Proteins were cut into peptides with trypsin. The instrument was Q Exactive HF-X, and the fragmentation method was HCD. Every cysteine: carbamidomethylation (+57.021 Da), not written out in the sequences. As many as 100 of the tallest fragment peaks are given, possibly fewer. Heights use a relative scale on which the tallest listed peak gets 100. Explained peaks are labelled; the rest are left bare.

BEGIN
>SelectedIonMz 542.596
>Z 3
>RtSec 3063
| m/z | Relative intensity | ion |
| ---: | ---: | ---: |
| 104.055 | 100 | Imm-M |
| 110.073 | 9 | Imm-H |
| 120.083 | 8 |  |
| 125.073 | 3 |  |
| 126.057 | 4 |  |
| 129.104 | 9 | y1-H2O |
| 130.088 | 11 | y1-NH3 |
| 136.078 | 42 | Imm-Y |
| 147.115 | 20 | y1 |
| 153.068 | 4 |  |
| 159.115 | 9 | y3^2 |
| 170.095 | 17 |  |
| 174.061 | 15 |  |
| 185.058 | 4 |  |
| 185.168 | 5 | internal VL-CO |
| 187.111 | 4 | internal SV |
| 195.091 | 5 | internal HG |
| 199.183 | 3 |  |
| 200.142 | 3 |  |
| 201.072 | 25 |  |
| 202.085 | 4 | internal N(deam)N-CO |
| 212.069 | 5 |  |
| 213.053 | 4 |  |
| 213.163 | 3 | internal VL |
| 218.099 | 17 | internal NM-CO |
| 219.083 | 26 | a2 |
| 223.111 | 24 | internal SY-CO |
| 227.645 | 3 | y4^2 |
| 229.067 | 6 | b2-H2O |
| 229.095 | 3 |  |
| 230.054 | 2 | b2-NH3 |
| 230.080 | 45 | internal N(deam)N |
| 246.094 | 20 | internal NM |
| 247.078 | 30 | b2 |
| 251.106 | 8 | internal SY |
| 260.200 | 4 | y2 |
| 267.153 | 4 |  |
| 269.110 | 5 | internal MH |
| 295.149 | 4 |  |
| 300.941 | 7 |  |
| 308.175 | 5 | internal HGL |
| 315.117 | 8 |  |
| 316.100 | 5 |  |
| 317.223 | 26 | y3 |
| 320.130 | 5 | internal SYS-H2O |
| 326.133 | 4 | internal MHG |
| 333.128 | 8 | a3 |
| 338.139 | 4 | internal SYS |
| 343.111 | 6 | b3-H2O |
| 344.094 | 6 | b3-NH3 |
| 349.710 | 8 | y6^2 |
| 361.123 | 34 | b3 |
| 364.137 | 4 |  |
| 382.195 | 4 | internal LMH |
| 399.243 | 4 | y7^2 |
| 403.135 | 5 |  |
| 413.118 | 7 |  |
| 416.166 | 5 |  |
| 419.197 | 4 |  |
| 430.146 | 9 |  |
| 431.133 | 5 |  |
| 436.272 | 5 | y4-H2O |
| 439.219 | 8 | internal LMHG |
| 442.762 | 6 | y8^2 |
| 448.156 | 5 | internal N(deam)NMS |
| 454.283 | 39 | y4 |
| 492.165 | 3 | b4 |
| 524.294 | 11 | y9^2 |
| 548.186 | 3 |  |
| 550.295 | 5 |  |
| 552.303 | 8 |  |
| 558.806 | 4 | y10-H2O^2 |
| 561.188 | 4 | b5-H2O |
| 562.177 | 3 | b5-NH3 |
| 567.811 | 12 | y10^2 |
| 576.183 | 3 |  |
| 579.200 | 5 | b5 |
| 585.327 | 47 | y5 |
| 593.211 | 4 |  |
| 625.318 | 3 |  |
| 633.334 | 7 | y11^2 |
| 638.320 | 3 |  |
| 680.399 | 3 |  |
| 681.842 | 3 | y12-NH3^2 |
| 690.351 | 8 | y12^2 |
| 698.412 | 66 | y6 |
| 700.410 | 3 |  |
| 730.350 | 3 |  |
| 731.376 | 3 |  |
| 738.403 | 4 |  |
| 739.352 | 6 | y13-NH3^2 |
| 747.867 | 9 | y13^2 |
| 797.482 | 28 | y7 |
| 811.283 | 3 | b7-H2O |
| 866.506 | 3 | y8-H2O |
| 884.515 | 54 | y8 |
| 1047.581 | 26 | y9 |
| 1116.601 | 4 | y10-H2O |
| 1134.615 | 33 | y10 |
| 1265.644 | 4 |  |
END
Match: MN(deam)NMSYSVLMHGLK, more likely than not, 75% or MNN(deam)MSYSVLMHGLK, less likely, 20%
The fragments leave the site open.
Observed mass: 1624.766 Da